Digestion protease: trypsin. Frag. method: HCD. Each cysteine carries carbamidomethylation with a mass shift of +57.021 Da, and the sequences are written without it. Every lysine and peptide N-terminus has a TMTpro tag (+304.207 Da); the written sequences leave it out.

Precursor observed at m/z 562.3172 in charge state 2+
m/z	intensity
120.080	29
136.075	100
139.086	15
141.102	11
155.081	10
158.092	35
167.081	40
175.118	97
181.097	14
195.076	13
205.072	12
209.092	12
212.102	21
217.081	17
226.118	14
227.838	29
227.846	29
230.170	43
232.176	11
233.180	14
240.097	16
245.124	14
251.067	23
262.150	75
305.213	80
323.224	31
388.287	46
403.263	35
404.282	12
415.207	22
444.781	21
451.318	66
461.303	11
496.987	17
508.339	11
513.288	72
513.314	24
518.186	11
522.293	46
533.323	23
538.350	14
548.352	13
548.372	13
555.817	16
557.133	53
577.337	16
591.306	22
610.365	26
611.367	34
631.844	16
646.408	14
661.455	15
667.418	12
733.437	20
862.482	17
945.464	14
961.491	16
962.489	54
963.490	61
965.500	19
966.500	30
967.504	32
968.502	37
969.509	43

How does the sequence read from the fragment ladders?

Neutral mass 1122.620 Da (precursor m/z 562.3172, 2+).

y ions, from the C-terminus, starting at water plus a proton (19.018):
y1 175.118: +156.100 = R
y2 262.150: +87.032 = S
y ion 591.306: +329.156 = a gap, left open
Final y -> MH+: 532.32 = a gap (could be D + L/I, or E + V, after taking off the terminal +304.21, in either order)

The b ions, taken from the N-terminus, build up from a proton (1.007):
b1 404.282: +403.275 = V with the terminal +304.21
b2 533.323: +129.041 = E
b3 646.408: +113.085 = L/I
b4 733.437: +87.029 = S
b5 862.482: +129.045 = E
Mass difference, last b ion to MH+ minus H2O: 243.13 = a gap (could be R + S, in either order)

The matched peptide is VELSESR, calculated mass 1122.621 Da. The masses do not tell L from I, so that choice is not read from the ladders.

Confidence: very strong
Peak labels: y1 (175.118) | y2 (262.150) | y5 (591.306) | b1 (404.282) | b2 (533.323) | b3 (646.408) | b4 (733.437) | b5 (862.482) | y1-NH3 (158.092) | y2-NH3 (245.124) | intact tag (305.213)